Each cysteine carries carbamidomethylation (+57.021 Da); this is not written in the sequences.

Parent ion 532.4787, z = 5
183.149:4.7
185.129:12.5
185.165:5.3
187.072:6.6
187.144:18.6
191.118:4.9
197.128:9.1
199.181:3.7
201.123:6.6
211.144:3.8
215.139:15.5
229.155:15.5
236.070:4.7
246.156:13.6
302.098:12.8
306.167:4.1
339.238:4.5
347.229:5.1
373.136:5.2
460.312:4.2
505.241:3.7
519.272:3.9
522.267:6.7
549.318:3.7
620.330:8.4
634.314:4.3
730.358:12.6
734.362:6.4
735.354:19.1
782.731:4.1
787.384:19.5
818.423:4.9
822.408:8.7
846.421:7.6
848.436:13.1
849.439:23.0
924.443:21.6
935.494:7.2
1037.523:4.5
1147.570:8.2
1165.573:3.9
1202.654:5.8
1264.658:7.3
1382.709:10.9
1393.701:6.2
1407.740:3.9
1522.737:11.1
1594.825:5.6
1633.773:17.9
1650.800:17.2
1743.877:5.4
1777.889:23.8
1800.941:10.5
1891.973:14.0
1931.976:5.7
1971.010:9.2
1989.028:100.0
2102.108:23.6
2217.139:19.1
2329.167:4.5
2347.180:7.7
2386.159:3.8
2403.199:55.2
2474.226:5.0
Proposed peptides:
  IAAGEDLPLKQEEVQLHGHAFEAR - very high
Elemental formula: C117H184N34O37; Precursor error: +0.4 ppm; Bond coverage: 18 of 23; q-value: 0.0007
Peak labels: [(246.156, "y2 +AR"), (522.267, "y4 +FE"), (730.358, "y6 +HA"), (787.384, "y7 +G"), (924.443, "y8 +H"), (1037.523, "y9 +L"), (519.272, "y9(2+)"), (1165.573, "y10 +Q"), (1264.658, "y11 +V"), (1393.701, "y12 +E"), (1522.737, "y13 +E"), (1650.800, "y14 +Q"), (1891.973, "y16 +LK"), (1989.028, "y17 +P"), (2102.108, "y18 +L"), (2217.139, "y19 +D"), (782.731, "y20(3+) +E"), (2403.199, "y21 +G"), (2474.226, "y22 +A"), (185.129, "b2 +IA"), (505.241, "y4-NH3"), (1147.570, "y10-H2O"), (1633.773, "y14-NH3"), (1971.010, "y17-H2O"), (2329.167, "y20-NH3"), (2386.159, "y21-NH3"), (183.149, "int(LP-CO)"), (187.072, "int(GE)"), (211.144, "int(LP)"), (302.098, "int(GED)"), (339.238, "int(PLK)"), (373.136, "int(AGED)")]

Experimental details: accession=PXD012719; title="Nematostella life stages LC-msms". The origin of the sample is Nematostella vectensis. The proteins had been digested by trypsin. MS used: Q Exactive. Peaks come from MaxQuant's processed lists, in which most multiply charged fragments are given as 1+.